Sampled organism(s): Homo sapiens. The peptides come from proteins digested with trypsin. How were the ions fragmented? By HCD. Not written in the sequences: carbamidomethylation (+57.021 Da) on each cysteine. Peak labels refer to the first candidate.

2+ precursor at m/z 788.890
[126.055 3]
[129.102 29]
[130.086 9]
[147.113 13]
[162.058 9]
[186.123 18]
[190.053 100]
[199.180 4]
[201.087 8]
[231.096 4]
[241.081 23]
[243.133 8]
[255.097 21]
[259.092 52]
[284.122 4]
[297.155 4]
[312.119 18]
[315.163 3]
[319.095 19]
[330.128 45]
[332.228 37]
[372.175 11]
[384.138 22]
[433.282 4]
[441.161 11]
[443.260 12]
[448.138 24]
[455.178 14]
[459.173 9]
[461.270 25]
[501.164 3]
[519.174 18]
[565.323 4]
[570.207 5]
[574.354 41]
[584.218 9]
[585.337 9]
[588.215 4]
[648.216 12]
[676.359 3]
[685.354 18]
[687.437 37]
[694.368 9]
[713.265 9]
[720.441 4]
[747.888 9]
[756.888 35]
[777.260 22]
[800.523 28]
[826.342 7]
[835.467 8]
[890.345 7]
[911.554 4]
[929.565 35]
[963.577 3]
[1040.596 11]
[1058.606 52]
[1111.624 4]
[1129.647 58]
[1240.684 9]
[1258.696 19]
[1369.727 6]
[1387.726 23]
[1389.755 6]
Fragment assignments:
147.11,y1 +K
332.23,y3 +GK
461.27,y4 +E
574.35,y5 +L
687.44,y6 +L
800.52,y7 +L
929.57,y8 +E
1058.61,y9 +E
1129.65,y10 +A
565.32,y10++
1258.70,y11 +E
1387.73,y12 +E
694.37,y12++
190.05,b1 +(+42.01)-M(+15.99)
319.10,b2 +E
448.14,b3 +E
519.17,b4 +A
648.22,b5 +E
777.26,b6 +E
890.35,b7 +L
129.10,y1-H2O
130.09,y1-NH3
443.26,y4-H2O
911.55,y8-H2O
1040.60,y9-H2O
1111.62,y10-H2O
1240.68,y11-H2O
1369.73,y12-H2O
255.10,b2-CH4SO
384.14,b3-CH4SO
455.18,b4-CH4SO
501.16,b4-H2O
584.22,b5-CH4SO
713.27,b6-CH4SO
826.34,b7-CH4SO
162.06,a1
756.89,precursor-CH4SO++
186.12,internal GK
201.09,internal EA
231.10,internal EE-CO
241.08,internal EE-H2O
243.13,internal EL
259.09,internal EE
297.16,internal EGK-H2O
312.12,internal EEA-H2O
315.16,internal EGK
330.13,internal EEA
372.18,internal EEL
459.17,internal EEAE
Best match: (+42.01)-M(+15.99)EEAEELLLEGKK
Match confidence: secure, 99%
Modified residues: acetylation on the N-terminus and oxidation on M1; Monoisotopic mass: 1575.7702 Da; Matched intensity: 91%; Bond coverage: 11 of 12; Precursor neutral mass: 1575.765 Da; Residues the ladder does not order: G11-K12